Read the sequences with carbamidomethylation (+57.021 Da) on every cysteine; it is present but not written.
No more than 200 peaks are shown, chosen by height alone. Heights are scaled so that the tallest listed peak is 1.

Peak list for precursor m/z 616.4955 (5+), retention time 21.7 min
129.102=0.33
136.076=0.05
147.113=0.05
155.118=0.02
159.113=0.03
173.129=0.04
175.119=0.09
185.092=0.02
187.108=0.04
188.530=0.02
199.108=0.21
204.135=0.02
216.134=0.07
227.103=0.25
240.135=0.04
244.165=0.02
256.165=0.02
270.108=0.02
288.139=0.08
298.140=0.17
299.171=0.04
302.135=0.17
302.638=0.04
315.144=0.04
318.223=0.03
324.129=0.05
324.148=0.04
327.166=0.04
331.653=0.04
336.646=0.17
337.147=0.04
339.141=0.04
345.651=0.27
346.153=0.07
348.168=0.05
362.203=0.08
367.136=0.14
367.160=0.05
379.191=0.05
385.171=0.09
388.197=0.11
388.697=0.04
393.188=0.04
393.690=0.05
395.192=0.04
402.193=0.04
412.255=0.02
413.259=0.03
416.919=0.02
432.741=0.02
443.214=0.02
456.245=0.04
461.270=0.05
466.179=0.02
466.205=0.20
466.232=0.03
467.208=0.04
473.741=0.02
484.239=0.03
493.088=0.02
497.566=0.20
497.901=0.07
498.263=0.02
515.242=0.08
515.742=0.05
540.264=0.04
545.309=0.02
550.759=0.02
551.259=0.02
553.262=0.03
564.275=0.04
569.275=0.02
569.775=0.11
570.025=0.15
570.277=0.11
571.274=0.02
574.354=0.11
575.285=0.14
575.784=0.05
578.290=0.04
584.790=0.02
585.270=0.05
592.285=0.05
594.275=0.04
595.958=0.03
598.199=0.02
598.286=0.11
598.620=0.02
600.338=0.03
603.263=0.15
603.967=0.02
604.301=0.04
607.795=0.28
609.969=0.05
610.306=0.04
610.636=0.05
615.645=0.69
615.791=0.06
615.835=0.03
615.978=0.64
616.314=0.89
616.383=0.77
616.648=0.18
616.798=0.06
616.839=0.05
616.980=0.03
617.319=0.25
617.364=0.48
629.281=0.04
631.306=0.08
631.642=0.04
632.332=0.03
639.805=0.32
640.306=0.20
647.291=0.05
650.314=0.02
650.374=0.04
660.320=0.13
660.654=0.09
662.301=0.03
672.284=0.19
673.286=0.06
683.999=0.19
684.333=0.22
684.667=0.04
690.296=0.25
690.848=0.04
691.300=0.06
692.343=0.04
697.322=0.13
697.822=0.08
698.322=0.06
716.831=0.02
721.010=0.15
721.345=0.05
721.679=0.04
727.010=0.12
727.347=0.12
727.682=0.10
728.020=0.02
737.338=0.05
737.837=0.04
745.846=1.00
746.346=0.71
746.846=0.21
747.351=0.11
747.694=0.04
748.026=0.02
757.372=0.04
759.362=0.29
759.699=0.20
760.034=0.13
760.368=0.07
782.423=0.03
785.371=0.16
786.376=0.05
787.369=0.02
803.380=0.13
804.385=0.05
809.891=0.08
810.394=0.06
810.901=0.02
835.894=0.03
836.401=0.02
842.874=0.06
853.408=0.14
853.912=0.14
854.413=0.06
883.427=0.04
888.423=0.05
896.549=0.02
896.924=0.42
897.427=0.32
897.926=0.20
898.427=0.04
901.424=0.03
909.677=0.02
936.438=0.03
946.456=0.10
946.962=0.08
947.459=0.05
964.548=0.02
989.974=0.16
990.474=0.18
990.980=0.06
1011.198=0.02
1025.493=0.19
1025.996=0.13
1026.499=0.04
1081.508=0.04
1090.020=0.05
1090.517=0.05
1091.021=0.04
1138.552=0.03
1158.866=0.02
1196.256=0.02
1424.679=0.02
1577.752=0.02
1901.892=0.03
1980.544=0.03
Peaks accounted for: 159.113 = internal SV-CO; 175.119 = y1; 187.108 = internal SV; 199.108 = internal PE-CO; 216.134 = internal SK; 227.103 = internal PE; 298.140 = internal PEA; 302.135 = b5^2+; 302.638 = b5^2+ iso1; 336.646 = b6-H2O^2+; 337.147 = b6-H2O^2+ iso1; 339.141 = a3; 345.651 = b6^2+; 346.153 = b6^2+ iso1; 367.136 = b3; 385.171 = internal PEAS; 393.188 = b7-H2O^2+; 402.193 = b7^2+; 466.205 = b4; 467.208 = b4 iso1; 484.239 = internal PEASV; 497.566 = y13^3+; 497.901 = y13^3+ iso1; 515.242 = b9^2+; 515.742 = b9^2+ iso1; 540.264 = y14^3+; 550.759 = b10^2+; 551.259 = b10^2+ iso1; 569.275 = y15^3+; 571.274 = internal PEASVS; 575.285 = y10^2+; 575.784 = y10^2+ iso1; 578.290 = y5; 585.270 = b11-H2O^2+; 594.275 = b11^2+; 598.286 = y16^3+; 598.620 = y16^3+ iso1; 603.263 = b5; 631.306 = y17^3+; 631.642 = y17^3+ iso1; 639.805 = y11^2+; 640.306 = y11^2+ iso1; 660.320 = y18^3+; 660.654 = y18^3+ iso1; 662.301 = a6; 672.284 = b6-H2O; 673.286 = b6-H2O iso1; 683.999 = y19^3+; 684.333 = y19^3+ iso1; 684.667 = y19^3+ iso2; 690.296 = b6; 691.300 = b6 iso1; 697.322 = y12^2+; 697.822 = y12^2+ iso1; 698.322 = y12^2+ iso2; 727.010 = y20^3+; 727.347 = y20^3+ iso1; 727.682 = y20^3+ iso2; 728.020 = y20^3+ iso3; 737.338 = y13-NH3^2+; 737.837 = y13-NH3^2+ iso1; 745.846 = y13^2+; 746.346 = y13^2+ iso1; 746.846 = y13^2+ iso2; 747.351 = y13^2+ iso3; 759.362 = y21^3+; 759.699 = y21^3+ iso1; 760.034 = y21^3+ iso2; 760.368 = y21^3+ iso3; 785.371 = b7-H2O; 786.376 = b7-H2O iso1; 803.380 = b7; 804.385 = b7 iso1; 809.891 = y14^2+; 810.394 = y14^2+ iso1; 810.901 = y14^2+ iso2; 853.408 = y15^2+; 853.912 = y15^2+ iso1; 854.413 = y15^2+ iso2; 896.924 = y16^2+; 897.427 = y16^2+ iso1; 897.926 = y16^2+ iso2; 898.427 = y16^2+ iso3; 936.438 = y8; 946.456 = y17^2+; 946.962 = y17^2+ iso1; 947.459 = y17^2+ iso2; 989.974 = y18^2+; 990.474 = y18^2+ iso1; 990.980 = y18^2+ iso2; 1025.493 = y19^2+; 1025.996 = y19^2+ iso1; 1026.499 = y19^2+ iso2; 1081.508 = y20-NH3^2+; 1090.020 = y20^2+; 1090.517 = y20^2+ iso1; 1091.021 = y20^2+ iso2
Ranked matches:
1. [Carbamyl]-GEHVHSLPEASVSSKPDEGRTEQSSQTR (prob. 99%)
PTMs: carbamylation on the N-terminus
Chemical formula: C124H200N42O50
Error: +0.4 ppm
Matched intensity: 59%
Protein match: OTU domain-containing protein 4 (OTUD4, Q01804)
Location: 917-944
Observed mass: 3077.441 Da

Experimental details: Material from Homo sapiens was analysed. The sample: clinical group: histologically normal; time: adult; material: CD4+ T cells; extract: basic reversed-phase peptide fractionation; method: basic reversed-phase fractionation, LTQ Orbitrap Elite; fraction: 24. Digestion protease: trypsin. Fragmentation | HCD.